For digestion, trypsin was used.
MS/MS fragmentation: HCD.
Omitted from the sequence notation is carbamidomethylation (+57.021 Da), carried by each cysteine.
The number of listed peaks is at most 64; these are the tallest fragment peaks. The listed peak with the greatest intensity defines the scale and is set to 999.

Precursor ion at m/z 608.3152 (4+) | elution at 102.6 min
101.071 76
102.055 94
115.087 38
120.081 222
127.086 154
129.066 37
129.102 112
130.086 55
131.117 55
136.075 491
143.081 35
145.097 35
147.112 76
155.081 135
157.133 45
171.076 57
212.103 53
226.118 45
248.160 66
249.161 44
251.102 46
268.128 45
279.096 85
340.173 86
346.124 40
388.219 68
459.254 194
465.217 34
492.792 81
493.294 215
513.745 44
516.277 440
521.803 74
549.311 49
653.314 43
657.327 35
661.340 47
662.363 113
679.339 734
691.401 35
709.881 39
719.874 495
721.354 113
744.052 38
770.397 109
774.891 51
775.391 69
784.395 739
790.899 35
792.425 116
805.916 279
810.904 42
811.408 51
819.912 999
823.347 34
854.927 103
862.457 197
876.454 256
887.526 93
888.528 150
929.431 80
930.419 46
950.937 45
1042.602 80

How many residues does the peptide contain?
22 residues.

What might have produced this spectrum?
AAPRTFLRPSPEDEAIYGPNTK
Probability correct: 99%
Alternatives: -

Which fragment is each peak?
147.112 -> y1; 248.160 -> y2; 459.254 -> y4; 516.277 -> y5; 679.339 -> y6; 340.173 -> y6++; 792.425 -> y7; 143.081 -> b2; 549.311 -> b10++; 662.363 -> b12++; 719.874 -> b13++; 784.395 -> b14++; 819.912 -> b15++; 876.454 -> b16++; 129.102 -> y1-H2O; 130.086 -> y1-NH3; 775.391 -> y7-NH3; 810.904 -> b15-H2O++; 811.408 -> b15-NH3++; 115.087 -> a2; 127.086 -> int GP-CO; 155.081 -> int GP; 212.103 -> int PN; 102.055 -> Imm-E; 120.081 -> Imm-F; 136.075 -> Imm-Y

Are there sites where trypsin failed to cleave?
1; cleavage was missed after R4.